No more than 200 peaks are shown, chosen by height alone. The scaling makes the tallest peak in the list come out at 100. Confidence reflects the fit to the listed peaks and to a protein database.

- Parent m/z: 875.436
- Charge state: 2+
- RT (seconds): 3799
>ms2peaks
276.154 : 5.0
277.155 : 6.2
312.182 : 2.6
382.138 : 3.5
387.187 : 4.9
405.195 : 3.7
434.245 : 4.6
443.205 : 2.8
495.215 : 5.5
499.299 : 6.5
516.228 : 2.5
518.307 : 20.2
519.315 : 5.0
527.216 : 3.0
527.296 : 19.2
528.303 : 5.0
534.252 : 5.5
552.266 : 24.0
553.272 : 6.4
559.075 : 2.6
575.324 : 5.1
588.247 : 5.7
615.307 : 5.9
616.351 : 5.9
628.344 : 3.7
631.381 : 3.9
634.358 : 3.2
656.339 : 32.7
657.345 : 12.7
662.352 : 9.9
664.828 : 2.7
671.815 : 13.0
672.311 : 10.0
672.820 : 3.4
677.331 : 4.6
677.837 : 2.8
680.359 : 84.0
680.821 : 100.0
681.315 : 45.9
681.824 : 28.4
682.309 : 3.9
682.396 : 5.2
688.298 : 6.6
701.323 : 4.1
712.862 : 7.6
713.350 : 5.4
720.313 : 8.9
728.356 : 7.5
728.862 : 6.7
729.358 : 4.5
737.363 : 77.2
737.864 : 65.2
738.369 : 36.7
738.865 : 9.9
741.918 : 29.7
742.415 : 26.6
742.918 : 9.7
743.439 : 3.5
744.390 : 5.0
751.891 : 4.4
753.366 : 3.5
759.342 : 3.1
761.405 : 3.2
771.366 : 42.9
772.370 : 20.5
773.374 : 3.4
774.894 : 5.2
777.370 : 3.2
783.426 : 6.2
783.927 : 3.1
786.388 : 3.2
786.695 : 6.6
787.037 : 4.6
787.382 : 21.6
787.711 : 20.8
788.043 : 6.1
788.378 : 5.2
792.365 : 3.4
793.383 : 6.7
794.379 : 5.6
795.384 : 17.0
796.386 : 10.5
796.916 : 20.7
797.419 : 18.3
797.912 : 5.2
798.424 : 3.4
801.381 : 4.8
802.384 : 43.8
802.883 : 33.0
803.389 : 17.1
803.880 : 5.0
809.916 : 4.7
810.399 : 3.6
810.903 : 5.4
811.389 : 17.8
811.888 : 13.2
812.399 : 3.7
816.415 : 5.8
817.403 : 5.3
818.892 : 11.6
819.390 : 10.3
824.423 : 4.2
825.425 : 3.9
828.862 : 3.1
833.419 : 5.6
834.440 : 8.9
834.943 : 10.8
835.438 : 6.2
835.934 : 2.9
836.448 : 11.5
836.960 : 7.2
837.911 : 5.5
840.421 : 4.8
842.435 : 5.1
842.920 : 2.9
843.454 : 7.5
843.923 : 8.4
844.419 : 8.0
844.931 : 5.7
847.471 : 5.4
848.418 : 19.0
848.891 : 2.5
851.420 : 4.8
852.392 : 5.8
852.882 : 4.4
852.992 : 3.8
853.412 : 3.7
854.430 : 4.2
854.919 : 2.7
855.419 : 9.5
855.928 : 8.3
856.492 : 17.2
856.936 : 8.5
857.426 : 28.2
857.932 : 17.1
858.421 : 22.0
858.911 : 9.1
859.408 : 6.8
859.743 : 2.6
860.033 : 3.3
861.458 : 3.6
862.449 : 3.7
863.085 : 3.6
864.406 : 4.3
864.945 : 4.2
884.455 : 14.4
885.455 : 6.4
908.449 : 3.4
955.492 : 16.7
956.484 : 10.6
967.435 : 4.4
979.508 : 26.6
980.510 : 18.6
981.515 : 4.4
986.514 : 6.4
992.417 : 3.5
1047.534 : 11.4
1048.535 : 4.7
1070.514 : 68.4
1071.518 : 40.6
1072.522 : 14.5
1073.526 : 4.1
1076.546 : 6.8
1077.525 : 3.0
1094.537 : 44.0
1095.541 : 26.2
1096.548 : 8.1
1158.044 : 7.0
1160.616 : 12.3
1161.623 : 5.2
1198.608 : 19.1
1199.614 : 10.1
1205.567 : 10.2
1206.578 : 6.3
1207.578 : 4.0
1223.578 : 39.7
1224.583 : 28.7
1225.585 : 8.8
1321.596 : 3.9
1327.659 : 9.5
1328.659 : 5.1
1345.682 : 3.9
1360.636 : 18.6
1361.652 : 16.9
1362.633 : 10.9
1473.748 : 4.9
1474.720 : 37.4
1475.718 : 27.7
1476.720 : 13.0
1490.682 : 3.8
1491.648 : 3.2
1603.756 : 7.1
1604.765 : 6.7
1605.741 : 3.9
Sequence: LYIHEDIADKFEEK, probability 0.99
Matched intensity: 60%
Cleavages seen: 13 of 13
Observed mass: 1748.857 Da
Fragment matches: [(276.154, "y2"), (405.195, "y3"), (552.266, "y4"), (680.359, "y5"), (795.384, "y6"), (979.508, "y8"), (1094.537, "y9"), (1223.578, "y10"), (1360.636, "y11"), (680.821, "y11++"), (737.363, "y12++"), (818.892, "y13++"), (277.155, "b2"), (527.296, "b4"), (656.339, "b5"), (771.366, "b6"), (884.455, "b7"), (955.492, "b8"), (1070.514, "b9"), (1198.608, "b10"), (1345.682, "b11"), (1474.720, "b12"), (1603.756, "b13"), (802.384, "b13++"), (387.187, "y3-H2O"), (534.252, "y4-H2O"), (662.352, "y5-H2O"), (777.370, "y6-H2O"), (848.418, "y7-H2O"), (1205.567, "y10-H2O"), (671.815, "y11-H2O++"), (728.356, "y12-H2O++"), (1327.659, "b11-H2O"), (664.828, "b11-NH3++"), (793.383, "b13-H2O++"), (499.299, "a4"), (628.344, "a5"), (382.138, "int. HED"), (495.215, "int. IHED"), (528.303, "b4 M+1"), (553.272, "y4 M+1"), (657.345, "b5 M+1"), (672.311, "y11-H2O++ M+1"), (728.862, "y12-H2O++ M+1"), (729.358, "y12-H2O++ M+2"), (737.864, "y12++ M+1"), (738.369, "y12++ M+2"), (738.865, "y12++ M+3"), (772.370, "b6 M+1"), (773.374, "b6 M+2"), (796.386, "y6 M+1"), (802.883, "b13++ M+1"), (803.389, "b13++ M+2"), (819.390, "y13++ M+1"), (885.455, "b7 M+1"), (980.510, "y8 M+1"), (981.515, "y8 M+2"), (1071.518, "b9 M+1"), (1072.522, "b9 M+2"), (1073.526, "b9 M+3"), (1095.541, "y9 M+1"), (1096.548, "y9 M+2"), (1199.614, "b10 M+1"), (1206.578, "y10-H2O M+1"), (1207.578, "y10-H2O M+2"), (1224.583, "y10 M+1"), (1225.585, "y10 M+2"), (1328.659, "b11-H2O M+1"), (1475.718, "b12 M+1"), (1476.720, "b12 M+2"), (1604.765, "b13 M+1")]

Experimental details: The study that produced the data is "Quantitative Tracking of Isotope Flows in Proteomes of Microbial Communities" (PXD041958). The study develops a proteomic stable isotope probing method that identifies and quantifies 15N incorporation into thousands of proteins from microbial community samples. It was validated with acid mine drainage biofilm standards of known 15N enrichment and then used to follow 15N flow from established into regrowing biofilms over time. These runs are repeat injections of one dynamic SIP sample at the first time point. The sample: organism: acid mine drainage microbial community; material: biofilm; time: time point 0; setting: laboratory bioreactor, 40 °C, aerobic. The sample was digested using trypsin. MS/MS on LTQ Orbitrap Velos, fragmentation by CID.